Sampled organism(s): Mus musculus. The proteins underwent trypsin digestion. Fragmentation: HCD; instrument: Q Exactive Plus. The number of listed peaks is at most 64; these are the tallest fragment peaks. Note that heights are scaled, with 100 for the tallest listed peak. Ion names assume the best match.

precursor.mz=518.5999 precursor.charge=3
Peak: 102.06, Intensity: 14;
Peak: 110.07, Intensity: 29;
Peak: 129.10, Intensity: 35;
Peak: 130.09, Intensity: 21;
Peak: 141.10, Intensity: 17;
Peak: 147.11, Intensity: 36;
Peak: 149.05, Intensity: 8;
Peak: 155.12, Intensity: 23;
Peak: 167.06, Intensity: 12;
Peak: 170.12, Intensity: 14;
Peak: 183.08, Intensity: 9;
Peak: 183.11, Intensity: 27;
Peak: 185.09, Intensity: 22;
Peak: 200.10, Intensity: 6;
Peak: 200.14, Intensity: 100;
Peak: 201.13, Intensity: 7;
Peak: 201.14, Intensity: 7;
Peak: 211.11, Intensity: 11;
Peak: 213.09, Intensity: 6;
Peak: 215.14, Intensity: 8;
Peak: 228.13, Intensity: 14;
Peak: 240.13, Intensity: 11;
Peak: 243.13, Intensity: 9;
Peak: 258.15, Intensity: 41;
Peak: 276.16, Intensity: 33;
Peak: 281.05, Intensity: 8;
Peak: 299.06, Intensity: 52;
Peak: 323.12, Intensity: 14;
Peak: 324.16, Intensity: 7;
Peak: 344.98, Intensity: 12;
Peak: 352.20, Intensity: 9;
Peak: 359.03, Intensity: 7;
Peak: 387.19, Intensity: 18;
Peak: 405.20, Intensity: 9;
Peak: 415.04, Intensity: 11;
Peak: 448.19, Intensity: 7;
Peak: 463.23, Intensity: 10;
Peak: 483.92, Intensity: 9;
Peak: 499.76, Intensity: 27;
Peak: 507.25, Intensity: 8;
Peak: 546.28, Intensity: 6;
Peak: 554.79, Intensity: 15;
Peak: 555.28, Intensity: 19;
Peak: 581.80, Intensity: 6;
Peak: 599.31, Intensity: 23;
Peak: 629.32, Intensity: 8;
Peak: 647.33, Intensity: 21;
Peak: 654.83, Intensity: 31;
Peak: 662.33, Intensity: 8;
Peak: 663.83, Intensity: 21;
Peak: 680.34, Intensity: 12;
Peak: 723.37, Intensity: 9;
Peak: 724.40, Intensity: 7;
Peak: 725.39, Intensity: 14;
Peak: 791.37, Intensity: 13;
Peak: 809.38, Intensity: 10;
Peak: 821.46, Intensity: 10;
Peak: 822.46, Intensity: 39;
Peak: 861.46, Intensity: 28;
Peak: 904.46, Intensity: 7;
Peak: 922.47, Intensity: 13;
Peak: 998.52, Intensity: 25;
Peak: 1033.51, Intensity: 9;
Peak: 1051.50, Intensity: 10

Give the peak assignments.
102.06: immonium E
110.07: immonium H
129.10: y1-H2O
130.09: y1-NH3
147.11: y1
200.10: internal AQ
200.14: a2
211.11: b2-NH3
215.14: internal LE-CO
228.13: b2
243.13: internal LE
258.15: y2-H2O
276.16: y2
352.20: internal HK[hydroxyisobutyryl]
387.19: y3-H2O
405.20: y3
499.76: y7^2+
554.79: y8-H2O^2+
555.28: y8-NH3^2+
599.31: y9^2+
629.32: y5-H2O
647.33: y5
654.83: y10-H2O^2+
663.83: y10^2+
861.46: y6
998.52: y7

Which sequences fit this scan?
NLEAQHK[hydroxyisobutyryl]ELEEK
Certainty: good, 90%

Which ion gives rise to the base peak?
The ion a2 accounts for m/z 200.14: the first 2 residues (NL), charge 1+, minus CO.